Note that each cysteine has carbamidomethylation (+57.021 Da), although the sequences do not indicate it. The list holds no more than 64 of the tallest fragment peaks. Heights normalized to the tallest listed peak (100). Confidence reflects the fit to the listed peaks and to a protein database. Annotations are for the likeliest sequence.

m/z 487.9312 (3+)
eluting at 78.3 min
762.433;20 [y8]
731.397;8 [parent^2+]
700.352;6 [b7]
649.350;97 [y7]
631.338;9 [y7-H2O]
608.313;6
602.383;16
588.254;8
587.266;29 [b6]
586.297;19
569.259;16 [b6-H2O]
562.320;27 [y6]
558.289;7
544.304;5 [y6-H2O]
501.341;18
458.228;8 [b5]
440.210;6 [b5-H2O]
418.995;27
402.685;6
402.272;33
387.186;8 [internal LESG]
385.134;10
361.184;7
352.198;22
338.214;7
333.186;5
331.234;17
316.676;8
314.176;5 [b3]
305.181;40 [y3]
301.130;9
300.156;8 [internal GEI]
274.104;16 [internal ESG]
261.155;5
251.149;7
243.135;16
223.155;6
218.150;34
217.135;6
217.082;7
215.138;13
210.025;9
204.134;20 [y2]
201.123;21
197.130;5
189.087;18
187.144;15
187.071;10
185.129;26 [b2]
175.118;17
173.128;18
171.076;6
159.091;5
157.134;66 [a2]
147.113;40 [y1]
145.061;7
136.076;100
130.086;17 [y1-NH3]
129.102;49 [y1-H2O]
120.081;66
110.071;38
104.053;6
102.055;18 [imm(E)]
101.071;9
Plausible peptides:
  ALESGEIISGTVTGK 0.99
Modifications: none; Molecular formula: C62H108N16O24; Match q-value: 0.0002; Measured neutral mass: 1460.772 Da

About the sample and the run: The protein sample was treated with trypsin for digestion. Measured on Q Exactive HF (HCD).